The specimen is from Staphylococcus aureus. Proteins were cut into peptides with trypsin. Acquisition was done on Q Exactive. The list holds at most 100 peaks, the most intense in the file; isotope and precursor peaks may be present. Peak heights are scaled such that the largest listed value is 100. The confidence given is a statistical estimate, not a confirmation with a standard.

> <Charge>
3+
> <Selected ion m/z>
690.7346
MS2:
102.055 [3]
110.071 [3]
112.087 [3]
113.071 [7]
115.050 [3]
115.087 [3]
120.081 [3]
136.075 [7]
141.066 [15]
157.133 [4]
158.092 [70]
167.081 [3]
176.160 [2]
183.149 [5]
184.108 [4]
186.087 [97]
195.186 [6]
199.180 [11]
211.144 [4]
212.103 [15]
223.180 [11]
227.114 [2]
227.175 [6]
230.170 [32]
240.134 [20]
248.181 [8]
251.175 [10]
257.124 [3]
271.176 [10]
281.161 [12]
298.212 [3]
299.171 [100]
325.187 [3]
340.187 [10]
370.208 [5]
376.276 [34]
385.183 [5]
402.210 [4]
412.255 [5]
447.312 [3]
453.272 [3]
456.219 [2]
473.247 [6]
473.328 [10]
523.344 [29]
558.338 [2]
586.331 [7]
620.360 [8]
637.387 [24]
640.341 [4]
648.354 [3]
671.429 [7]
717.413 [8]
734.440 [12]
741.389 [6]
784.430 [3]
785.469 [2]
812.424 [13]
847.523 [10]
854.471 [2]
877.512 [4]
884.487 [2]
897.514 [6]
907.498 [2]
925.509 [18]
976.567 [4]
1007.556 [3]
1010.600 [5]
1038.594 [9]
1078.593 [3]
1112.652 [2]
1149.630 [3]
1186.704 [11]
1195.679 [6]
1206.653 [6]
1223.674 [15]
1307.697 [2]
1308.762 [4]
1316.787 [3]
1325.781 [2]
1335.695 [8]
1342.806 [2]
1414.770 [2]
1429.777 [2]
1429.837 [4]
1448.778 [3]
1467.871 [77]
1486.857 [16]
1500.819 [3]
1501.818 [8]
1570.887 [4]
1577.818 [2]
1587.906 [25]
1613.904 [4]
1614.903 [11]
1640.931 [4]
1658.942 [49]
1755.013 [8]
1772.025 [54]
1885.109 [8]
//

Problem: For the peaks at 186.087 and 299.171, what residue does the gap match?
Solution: Between the peaks lies a gap of 113.084, matching leucine or isoleucine (L/I), for which the residue mass is 113.084.

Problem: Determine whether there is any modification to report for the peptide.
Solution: Yes. Reportable: a TMT 6/10/11-plex tag on K17.

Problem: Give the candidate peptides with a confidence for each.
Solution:
1) NAIIATGSRPIEIPNFK[TMT6plex] [firm]

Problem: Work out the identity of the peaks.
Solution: 102.055 = imm E, 112.087 = imm R-NH3, 120.081 = imm F, 158.092 = a2+, 183.149 = internal PI-CO, 184.108 = internal PN-CO, 186.087 = b2+, 199.180 = internal II-CO, 211.144 = internal PI, 212.103 = internal PN, 227.175 = internal II, 230.170 = whole tag, 271.176 = a3+, 281.161 = b3-H2O+, 298.212 = internal AII, 299.171 = b3+, 325.187 = internal IPN, 340.187 = internal PIE, 376.276 = y1+, 402.210 = internal TGSR, 412.255 = b4+, 453.272 = internal PIEI, 523.344 = y2+, 620.360 = y3-NH3+, 637.387 = y3+, 717.413 = b14++, 734.440 = y4+, 847.523 = y5+, 877.512 = y14-H2O++, 884.487 = b9+, 976.567 = y6+, 1186.704 = y8+, 1195.679 = a12+, 1206.653 = b12-NH3+, 1223.674 = b12+, 1325.781 = y9-NH3+, 1342.806 = y9+, 1429.837 = y10+, 1486.857 = y11+, 1570.887 = y12-NH3+, 1587.906 = y12+, 1640.931 = y13-H2O+, 1658.942 = y13+, 1755.013 = y14-NH3+, 1772.025 = y14+, 1885.109 = y15+

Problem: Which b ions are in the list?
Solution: b2, b3, b4, b9, b12 and b14.

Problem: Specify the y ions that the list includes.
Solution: y1, y2, y3, y4, y5, y6, y8, y9, y10, y11, y12, y13, y14 and y15.